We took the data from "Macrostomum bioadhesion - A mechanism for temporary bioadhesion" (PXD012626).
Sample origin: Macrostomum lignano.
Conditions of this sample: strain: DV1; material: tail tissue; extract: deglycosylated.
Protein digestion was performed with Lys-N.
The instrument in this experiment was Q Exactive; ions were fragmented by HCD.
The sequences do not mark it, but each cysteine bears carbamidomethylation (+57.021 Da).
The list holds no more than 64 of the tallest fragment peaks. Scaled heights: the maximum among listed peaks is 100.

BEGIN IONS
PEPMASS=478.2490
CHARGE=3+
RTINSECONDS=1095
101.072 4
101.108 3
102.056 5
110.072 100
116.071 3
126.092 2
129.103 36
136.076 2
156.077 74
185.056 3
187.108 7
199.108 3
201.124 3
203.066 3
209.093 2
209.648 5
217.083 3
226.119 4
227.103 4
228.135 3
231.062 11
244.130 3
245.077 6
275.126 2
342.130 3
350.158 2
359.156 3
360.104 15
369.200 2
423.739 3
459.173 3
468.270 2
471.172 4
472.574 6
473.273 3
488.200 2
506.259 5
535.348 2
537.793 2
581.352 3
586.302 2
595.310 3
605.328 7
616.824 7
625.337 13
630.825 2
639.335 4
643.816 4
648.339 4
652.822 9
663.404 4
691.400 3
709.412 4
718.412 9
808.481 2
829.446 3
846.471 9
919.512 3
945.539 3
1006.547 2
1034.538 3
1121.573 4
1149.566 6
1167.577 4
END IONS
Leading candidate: KDDEVQLVRGHH
Posterior probability: 99%
Modifications: none; Molecular formula: C60H97N21O20; Calculated monoisotopic mass: 1431.7219 Da; Error: +2.3 ppm; Intensity explained: 71%; Bonds covered: 10 of 11; Neutral mass: 1431.725 Da
Interpreted peaks:
ion	m/z
Imm-Q	101.072
a1	101.108
Imm-E	102.056
Imm-H	110.072
y1	156.077
internal DD-CO	203.066
internal DE-CO	217.083
b2-H2O	226.119
b2-NH3	227.103
internal VQ	228.135
internal DD	231.062
b2	244.130
internal DE	245.077
y2-H2O	275.126
b3-NH3	342.130
y3	350.158
b3	359.156
internal DDE	360.104
y7++	423.739
internal DDEV	459.173
b4-NH3	471.172
p-NH3+++	472.574
y8++	473.273
b4	488.200
y4	506.259
y9++	537.793
y10-H2O++	586.302
y10++	595.310
y5	605.328
b11-NH3++	630.825
b11++	639.335
y11-H2O++	643.816
y11++	652.822
y6	718.412
y7-NH3	829.446
y7	846.471
y8	945.539